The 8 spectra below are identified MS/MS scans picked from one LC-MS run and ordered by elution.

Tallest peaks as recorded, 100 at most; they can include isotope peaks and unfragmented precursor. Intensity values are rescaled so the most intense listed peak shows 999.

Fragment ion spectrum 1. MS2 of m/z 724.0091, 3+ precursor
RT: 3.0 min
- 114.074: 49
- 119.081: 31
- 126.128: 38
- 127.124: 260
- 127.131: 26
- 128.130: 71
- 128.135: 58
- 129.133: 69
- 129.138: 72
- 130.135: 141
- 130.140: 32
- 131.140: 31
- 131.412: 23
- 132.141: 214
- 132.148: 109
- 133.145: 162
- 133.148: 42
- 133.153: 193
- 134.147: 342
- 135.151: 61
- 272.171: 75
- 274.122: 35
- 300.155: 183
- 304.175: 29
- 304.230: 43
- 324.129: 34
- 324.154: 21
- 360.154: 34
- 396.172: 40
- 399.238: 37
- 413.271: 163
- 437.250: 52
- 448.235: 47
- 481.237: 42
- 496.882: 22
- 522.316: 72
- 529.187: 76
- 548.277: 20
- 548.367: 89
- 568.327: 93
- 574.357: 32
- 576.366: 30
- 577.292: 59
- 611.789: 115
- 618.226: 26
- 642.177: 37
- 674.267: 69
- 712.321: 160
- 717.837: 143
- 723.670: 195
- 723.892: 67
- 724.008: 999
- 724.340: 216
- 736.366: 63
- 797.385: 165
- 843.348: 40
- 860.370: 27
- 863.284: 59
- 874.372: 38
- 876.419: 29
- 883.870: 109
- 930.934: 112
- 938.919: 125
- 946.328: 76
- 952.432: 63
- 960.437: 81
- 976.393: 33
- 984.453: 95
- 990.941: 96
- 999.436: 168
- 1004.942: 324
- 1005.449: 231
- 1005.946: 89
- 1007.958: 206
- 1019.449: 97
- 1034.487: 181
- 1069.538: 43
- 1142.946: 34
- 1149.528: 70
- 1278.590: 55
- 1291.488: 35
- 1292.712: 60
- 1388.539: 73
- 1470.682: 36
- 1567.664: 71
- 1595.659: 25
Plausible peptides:
1. [+304.2071]-VGC[+57.0215]DREDSAEAVEC[+57.0215]LR | very strong, 99%
Mass error: -2.8 ppm
Backbone bonds with an ion: 9 of 15
Measured neutral mass: 2169.005 Da
Ions assigned: 448.235 y3, 876.419 y7, 1034.487 y9, 1149.528 y10, 1278.590 y11, 717.837 y12 2+, 883.870 y15 2+, 736.366 b4, 712.321 b10 2+, 797.385 b12 2+, 724.008 precursor 3+, 300.155 int(EAV), 126.128 reporter, 127.124 reporter, 127.131 reporter, 128.130 reporter, 128.135 reporter, 129.133 reporter, 129.138 reporter, 130.135 reporter, 130.140 reporter, 131.140 reporter, 132.141 reporter, 132.148 reporter, 133.145 reporter, 133.148 reporter, 133.153 reporter, 134.147 reporter, 135.151 reporter, 724.340 precursor 3+ isotope

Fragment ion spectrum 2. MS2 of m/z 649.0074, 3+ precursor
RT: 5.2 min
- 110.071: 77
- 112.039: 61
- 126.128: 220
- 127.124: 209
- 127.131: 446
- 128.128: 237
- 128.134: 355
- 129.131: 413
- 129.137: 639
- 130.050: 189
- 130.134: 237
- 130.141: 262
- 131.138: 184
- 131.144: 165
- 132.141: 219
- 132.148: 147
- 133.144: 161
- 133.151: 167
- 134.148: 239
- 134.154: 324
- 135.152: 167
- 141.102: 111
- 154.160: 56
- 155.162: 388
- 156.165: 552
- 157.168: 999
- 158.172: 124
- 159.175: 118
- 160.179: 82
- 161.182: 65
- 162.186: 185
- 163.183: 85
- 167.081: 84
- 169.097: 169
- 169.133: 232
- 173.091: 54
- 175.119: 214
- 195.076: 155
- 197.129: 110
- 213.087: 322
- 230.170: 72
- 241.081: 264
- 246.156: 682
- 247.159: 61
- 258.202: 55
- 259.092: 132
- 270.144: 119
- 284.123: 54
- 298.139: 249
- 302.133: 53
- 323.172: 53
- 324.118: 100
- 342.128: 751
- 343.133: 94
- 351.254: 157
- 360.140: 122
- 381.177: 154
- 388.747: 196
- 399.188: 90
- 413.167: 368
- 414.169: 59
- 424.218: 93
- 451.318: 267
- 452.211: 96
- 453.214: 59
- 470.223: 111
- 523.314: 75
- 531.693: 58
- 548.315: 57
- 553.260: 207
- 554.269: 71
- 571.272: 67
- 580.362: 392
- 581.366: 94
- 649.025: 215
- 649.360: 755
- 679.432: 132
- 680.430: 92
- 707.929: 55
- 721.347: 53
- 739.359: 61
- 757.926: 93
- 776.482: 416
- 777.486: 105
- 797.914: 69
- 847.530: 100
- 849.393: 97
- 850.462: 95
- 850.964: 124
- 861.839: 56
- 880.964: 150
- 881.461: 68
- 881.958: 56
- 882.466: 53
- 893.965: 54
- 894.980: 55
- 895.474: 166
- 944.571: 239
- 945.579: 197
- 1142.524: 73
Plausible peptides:
1. [+42.0106]-SETAPAETATPAPVEK[+304.2071] | very strong, 99%
Mass error: -0.4 ppm
Backbone bonds with an ion: 10 of 15
Measured neutral mass: 1944.000 Da
Ions assigned: 451.318 y1, 580.362 y2, 679.432 y3, 776.482 y4, 388.747 y4 2+, 847.530 y5, 944.571 y6, 523.314 y7 2+, 757.926 y12 2+, 259.092 b2, 360.140 b3, 241.081 b2-H2O, 342.128 b3-H2O, 413.167 b4-H2O, 270.144 int(TAP), 284.123 int(ETA-H2O), 298.139 int(PAE), 302.133 int(ETA), 399.188 int(ETAP), 470.223 int(PAETA), 571.272 int(PAETAT), 126.128 reporter, 127.124 reporter, 127.131 reporter, 128.128 reporter, 128.134 reporter, 129.131 reporter, 129.137 reporter, 130.134 reporter, 130.141 reporter, 131.138 reporter, 131.144 reporter, 132.141 reporter, 132.148 reporter, 133.144 reporter, 133.151 reporter, 134.148 reporter, 134.154 reporter, 135.152 reporter, 343.133 b3-H2O isotope, 414.169 b4-H2O isotope, 581.366 y2 isotope, 680.430 y3 isotope, 777.486 y4 isotope, 945.579 y6 isotope

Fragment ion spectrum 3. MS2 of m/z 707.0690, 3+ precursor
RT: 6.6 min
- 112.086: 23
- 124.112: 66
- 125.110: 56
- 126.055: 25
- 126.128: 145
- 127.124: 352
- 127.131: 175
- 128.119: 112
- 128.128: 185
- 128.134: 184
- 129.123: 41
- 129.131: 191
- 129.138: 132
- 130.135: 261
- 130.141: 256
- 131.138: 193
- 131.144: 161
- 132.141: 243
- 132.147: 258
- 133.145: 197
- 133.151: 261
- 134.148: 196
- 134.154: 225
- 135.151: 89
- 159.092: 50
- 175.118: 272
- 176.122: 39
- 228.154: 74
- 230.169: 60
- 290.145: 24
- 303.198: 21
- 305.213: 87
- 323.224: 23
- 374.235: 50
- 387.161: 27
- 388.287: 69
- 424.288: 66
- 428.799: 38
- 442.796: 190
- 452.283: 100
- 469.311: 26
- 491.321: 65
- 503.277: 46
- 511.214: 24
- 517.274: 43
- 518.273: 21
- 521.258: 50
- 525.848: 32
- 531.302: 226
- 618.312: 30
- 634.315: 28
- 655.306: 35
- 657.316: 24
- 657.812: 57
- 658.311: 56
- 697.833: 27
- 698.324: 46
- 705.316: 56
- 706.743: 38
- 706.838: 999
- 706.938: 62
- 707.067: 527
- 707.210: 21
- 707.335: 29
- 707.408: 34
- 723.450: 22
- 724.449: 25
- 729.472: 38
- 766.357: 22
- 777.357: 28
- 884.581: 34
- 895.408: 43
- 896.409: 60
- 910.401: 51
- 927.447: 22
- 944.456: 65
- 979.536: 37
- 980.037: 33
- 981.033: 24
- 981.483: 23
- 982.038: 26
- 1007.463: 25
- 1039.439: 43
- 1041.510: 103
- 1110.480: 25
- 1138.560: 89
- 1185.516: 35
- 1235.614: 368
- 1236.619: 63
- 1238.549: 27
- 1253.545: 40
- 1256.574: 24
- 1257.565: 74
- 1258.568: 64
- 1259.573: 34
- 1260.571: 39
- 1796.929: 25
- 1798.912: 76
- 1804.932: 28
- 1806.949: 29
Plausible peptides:
1. [+304.2071]-FK[+304.2071]PPPPNSDIGWR | very strong, 99%
Mass error: -0.9 ppm
Backbone bonds with an ion: 7 of 12
Measured neutral mass: 2118.185 Da
Ions assigned: 175.118 y1, 531.302 y4, 944.456 y8, 1041.510 y9, 521.258 y9 2+, 1138.560 y10, 1235.614 y11, 618.312 y11 2+, 452.283 b1, 884.581 b2, 442.796 b2 2+, 491.321 b3 2+, 424.288 a1, 707.067 precursor 3+, 511.214 int(PPNSD), 112.086 imm R-NH3, 159.092 imm W, 305.213 whole tag, 126.128 reporter, 127.124 reporter, 127.131 reporter, 128.128 reporter, 128.134 reporter, 129.131 reporter, 129.138 reporter, 130.135 reporter, 130.141 reporter, 131.138 reporter, 131.144 reporter, 132.141 reporter, 132.147 reporter, 133.145 reporter, 133.151 reporter, 134.148 reporter, 134.154 reporter, 135.151 reporter, 176.122 y1 isotope, 707.408 precursor 3+ isotope, 1236.619 y11 isotope

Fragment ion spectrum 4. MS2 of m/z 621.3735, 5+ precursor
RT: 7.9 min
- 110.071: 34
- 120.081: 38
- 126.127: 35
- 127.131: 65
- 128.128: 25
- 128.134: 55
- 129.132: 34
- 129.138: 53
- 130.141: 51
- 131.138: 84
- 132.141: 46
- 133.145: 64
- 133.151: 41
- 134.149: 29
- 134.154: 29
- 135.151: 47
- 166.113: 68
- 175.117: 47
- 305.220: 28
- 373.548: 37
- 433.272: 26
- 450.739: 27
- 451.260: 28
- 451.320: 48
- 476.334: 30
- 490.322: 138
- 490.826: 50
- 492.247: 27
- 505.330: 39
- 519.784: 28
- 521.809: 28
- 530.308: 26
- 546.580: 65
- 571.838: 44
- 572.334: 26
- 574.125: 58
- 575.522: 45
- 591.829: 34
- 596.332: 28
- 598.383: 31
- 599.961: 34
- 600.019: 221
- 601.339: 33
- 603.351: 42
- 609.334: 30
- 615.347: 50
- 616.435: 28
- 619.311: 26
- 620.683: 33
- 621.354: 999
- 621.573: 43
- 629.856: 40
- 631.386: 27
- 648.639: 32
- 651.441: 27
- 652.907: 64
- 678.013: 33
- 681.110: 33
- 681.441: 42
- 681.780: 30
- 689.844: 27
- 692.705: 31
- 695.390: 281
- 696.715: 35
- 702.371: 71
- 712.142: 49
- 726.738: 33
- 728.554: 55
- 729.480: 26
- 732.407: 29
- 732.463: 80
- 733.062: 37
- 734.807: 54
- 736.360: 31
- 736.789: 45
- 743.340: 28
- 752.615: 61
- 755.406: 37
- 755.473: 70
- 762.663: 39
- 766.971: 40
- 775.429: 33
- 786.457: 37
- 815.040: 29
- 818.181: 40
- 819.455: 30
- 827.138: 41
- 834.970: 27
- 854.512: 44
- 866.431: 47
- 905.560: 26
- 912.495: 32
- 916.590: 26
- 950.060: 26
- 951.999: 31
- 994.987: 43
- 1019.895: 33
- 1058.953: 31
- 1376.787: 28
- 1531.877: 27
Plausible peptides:
1. [+304.2071]-EK[+304.2071]LPLDINPVVHPHGHIFK[+304.2071] | strong, 90%
Mass error: -0.4 ppm
Backbone bonds with an ion: 7 of 18
Measured neutral mass: 3101.831 Da
Ions assigned: 451.320 y1, 598.383 y2, 905.560 y5, 521.809 y6 2+, 786.457 y11 2+, 490.322 b3 2+, 652.907 b6 2+, 834.970 y12-NH3 2+, 110.071 imm H, 120.081 imm F, 126.127 reporter, 127.131 reporter, 128.128 reporter, 128.134 reporter, 129.132 reporter, 129.138 reporter, 130.141 reporter, 131.138 reporter, 132.141 reporter, 133.145 reporter, 133.151 reporter, 134.149 reporter, 134.154 reporter, 135.151 reporter, 490.826 b3 2+ isotope

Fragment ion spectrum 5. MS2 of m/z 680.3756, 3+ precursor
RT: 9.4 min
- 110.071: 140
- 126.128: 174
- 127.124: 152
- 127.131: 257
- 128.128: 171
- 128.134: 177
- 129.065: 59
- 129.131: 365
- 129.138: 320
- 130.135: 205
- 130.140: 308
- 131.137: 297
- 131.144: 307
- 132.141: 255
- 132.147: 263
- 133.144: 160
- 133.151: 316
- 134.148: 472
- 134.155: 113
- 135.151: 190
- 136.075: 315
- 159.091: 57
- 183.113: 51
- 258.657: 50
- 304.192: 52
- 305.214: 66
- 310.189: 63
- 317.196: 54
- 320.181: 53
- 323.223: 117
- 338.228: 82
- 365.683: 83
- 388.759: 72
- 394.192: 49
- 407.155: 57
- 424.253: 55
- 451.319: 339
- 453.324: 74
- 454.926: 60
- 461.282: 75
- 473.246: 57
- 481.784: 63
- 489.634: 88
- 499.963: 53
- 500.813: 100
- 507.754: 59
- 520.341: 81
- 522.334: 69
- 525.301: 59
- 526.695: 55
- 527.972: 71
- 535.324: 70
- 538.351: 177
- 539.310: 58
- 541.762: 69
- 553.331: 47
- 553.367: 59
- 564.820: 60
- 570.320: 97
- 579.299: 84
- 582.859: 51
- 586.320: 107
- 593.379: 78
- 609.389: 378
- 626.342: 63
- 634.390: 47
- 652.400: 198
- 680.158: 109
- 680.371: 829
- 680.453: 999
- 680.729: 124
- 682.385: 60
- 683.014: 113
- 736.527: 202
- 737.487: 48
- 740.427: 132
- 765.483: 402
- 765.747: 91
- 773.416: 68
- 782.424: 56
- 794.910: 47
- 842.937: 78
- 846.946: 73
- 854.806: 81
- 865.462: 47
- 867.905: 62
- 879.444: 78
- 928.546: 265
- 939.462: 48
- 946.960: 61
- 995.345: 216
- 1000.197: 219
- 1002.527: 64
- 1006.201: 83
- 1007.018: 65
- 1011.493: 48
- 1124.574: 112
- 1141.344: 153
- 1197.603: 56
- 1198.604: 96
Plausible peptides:
1. [+304.2071]-FTVIYNEQMASK[+304.2071] | very strong, 99%
Mass error: -0.2 ppm
Backbone bonds with an ion: 8 of 11
Measured neutral mass: 2038.105 Da
Ions assigned: 451.319 y1, 538.351 y2, 609.389 y3, 740.427 y4, 553.331 b2, 652.400 b3, 765.483 b4, 928.546 b5, 520.341 y2-H2O, 535.324 b2-H2O, 634.390 b3-H2O, 737.487 a4, 680.371 precursor 3+, 407.155 int(YNE), 136.075 imm Y, 305.214 whole tag, 126.128 reporter, 127.124 reporter, 127.131 reporter, 128.128 reporter, 128.134 reporter, 129.131 reporter, 129.138 reporter, 130.135 reporter, 130.140 reporter, 131.137 reporter, 131.144 reporter, 132.141 reporter, 132.147 reporter, 133.144 reporter, 133.151 reporter, 134.148 reporter, 134.155 reporter, 135.151 reporter

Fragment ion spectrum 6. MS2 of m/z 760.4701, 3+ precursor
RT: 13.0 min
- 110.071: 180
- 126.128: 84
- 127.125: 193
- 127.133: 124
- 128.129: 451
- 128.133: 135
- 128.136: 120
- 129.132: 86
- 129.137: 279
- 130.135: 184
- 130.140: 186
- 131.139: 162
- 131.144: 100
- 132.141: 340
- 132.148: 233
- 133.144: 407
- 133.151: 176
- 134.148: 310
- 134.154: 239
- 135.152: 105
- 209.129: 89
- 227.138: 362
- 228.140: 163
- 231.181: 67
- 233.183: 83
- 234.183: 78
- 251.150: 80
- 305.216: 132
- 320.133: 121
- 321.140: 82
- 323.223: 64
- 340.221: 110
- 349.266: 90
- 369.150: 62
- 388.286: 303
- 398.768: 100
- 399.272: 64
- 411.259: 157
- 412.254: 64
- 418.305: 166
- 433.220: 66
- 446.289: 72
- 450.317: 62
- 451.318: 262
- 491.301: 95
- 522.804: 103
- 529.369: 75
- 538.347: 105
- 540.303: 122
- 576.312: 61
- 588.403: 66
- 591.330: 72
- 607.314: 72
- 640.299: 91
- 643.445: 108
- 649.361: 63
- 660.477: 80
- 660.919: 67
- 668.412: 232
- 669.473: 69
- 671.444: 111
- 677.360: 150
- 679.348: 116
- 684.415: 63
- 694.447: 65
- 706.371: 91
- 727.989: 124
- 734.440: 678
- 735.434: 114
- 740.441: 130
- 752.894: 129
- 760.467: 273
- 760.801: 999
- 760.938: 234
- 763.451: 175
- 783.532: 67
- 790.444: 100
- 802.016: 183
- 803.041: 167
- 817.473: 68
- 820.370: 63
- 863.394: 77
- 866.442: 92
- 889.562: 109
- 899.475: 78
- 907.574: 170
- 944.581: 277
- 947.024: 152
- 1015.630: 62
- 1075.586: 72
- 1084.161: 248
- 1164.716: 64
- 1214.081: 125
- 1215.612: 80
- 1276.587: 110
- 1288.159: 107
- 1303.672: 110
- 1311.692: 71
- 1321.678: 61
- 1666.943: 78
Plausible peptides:
1. [+42.0106]-ALLAEHLLK[+304.2071]PLPADK[+304.2071] | very strong, 99%
Mass error: -1.1 ppm
Backbone bonds with an ion: 9 of 14
Measured neutral mass: 2278.388 Da
Ions assigned: 451.318 y1, 734.440 y4, 944.581 y6, 802.016 y9 2+, 227.138 b2, 340.221 b3, 411.259 b4, 540.303 b5, 677.360 b6, 790.444 b7, 668.412 b9 2+, 209.129 b2-H2O, 649.361 a6, 760.467 precursor 3+, 643.445 int(LK[+304.2071]P), 110.071 imm H, 305.216 whole tag, 126.128 reporter, 127.125 reporter, 127.133 reporter, 128.129 reporter, 128.133 reporter, 128.136 reporter, 129.132 reporter, 129.137 reporter, 130.135 reporter, 130.140 reporter, 131.139 reporter, 131.144 reporter, 132.141 reporter, 132.148 reporter, 133.144 reporter, 133.151 reporter, 134.148 reporter, 134.154 reporter, 135.152 reporter

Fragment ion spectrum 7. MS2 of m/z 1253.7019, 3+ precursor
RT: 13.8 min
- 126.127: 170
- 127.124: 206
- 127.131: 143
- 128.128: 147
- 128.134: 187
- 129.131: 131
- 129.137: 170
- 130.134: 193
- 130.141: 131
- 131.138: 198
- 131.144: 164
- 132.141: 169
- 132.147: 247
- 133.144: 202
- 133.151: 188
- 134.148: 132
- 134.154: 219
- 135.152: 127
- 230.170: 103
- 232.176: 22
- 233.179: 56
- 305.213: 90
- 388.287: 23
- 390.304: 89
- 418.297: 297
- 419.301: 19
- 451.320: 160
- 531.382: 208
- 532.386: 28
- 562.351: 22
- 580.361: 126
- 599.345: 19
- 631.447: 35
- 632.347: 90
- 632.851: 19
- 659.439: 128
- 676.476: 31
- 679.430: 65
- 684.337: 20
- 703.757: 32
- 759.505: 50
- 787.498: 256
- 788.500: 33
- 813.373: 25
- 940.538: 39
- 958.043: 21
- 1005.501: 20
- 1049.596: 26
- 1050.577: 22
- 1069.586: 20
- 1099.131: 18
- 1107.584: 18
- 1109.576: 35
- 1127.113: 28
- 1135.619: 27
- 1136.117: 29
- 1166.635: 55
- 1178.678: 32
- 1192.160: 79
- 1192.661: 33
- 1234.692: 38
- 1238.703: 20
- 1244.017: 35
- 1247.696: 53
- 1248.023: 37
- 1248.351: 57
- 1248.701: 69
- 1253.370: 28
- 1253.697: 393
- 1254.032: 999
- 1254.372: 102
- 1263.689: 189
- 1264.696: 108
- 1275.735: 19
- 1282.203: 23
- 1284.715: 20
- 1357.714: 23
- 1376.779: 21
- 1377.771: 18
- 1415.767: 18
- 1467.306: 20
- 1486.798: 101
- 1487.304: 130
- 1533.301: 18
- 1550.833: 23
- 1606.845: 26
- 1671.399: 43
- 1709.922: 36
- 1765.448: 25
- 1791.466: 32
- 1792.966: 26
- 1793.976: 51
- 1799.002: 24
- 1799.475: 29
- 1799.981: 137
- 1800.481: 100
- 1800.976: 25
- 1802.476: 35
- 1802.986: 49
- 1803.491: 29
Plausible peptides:
1. [+304.2071]-LIQQPQNASMFVNRPALGILPPENFVEK[+304.2071] | very strong, 99%
Mass error: +0.0 ppm
Backbone bonds with an ion: 19 of 27
Measured neutral mass: 3758.084 Da
Ions assigned: 451.320 y1, 580.361 y2, 679.430 y3, 940.538 y5, 1069.586 y6, 1166.635 y7, 1263.689 y8, 632.347 y8 2+, 1376.779 y9, 1049.596 y16 2+, 1099.131 y17 2+, 1486.798 y24 2+, 1550.833 y25 2+, 1671.399 y27 2+, 418.297 b1, 531.382 b2, 659.439 b3, 787.498 b4, 1284.715 b9, 1415.767 b10, 1050.577 b16 2+, 1135.619 b18 2+, 1192.160 b19 2+, 1467.306 b24 2+, 562.351 y2-H2O, 1127.113 b18-NH3 2+, 390.304 a1, 631.447 a3, 759.505 a4, 1247.696 precursor-H2O 3+, 1253.697 precursor 3+, 684.337 int(PPENFV), 305.213 whole tag, 126.127 reporter, 127.124 reporter, 127.131 reporter, 128.128 reporter, 128.134 reporter, 129.131 reporter, 129.137 reporter, 130.134 reporter, 130.141 reporter, 131.138 reporter, 131.144 reporter, 132.141 reporter, 132.147 reporter, 133.144 reporter, 133.151 reporter, 134.148 reporter, 134.154 reporter, 135.152 reporter, 419.301 b1 isotope, 532.386 b2 isotope, 632.851 y8 2+ isotope, 788.500 b4 isotope, 1136.117 b18 2+ isotope, 1192.661 b19 2+ isotope, 1248.023 precursor-H2O 3+ isotope, 1248.351 precursor-H2O 3+ 2nd isotope, 1254.032 precursor 3+ isotope, 1254.372 precursor 3+ 2nd isotope, 1264.696 y8 isotope, 1377.771 y9 isotope, 1487.304 y24 2+ isotope

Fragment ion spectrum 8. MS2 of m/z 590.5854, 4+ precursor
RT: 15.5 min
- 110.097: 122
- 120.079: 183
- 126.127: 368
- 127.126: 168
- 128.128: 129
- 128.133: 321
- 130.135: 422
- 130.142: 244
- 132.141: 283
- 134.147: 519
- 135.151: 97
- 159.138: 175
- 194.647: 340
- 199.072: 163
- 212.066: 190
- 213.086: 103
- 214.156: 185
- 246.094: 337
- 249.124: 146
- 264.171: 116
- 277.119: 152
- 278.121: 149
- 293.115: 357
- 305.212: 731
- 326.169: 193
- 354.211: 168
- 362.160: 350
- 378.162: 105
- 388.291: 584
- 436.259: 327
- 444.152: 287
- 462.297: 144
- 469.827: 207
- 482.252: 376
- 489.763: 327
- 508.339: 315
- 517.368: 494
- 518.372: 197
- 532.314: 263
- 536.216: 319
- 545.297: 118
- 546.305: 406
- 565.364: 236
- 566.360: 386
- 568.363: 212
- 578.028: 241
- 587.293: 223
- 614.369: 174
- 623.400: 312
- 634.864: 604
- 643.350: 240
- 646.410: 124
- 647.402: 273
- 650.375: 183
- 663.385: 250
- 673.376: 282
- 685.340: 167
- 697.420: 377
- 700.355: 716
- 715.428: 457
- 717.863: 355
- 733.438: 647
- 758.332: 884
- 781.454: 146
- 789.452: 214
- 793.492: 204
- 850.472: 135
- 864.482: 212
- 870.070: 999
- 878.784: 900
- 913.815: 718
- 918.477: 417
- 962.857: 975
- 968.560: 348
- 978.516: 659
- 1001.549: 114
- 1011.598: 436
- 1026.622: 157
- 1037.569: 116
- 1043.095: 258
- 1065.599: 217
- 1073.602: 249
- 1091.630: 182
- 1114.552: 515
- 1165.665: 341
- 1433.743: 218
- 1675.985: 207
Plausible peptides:
1. [+304.2071]-LVESMNIFETIVNNK[+304.2071] | very strong, 99%
Mass error: +0.5 ppm
Backbone bonds with an ion: 7 of 14
Measured neutral mass: 2358.312 Da
Ions assigned: 565.364 y2, 634.864 y8 2+, 517.368 b2, 646.410 b3, 733.438 b4, 864.482 b5, 978.516 b6, 715.428 b4-H2O, 1073.602 b7-H2O, 120.079 imm F, 126.127 reporter, 127.126 reporter, 128.128 reporter, 128.133 reporter, 130.135 reporter, 130.142 reporter, 132.141 reporter, 134.147 reporter, 135.151 reporter, 518.372 b2 isotope

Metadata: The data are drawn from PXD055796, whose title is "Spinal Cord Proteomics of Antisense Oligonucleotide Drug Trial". Sample source (organism): Homo sapiens. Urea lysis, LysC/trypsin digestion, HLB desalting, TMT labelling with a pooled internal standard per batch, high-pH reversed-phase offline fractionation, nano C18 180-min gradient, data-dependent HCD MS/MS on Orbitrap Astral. The peptides come from proteins digested with trypsin. The measurements used Orbitrap Astral as the mass spectrometer and HCD for fragmentation.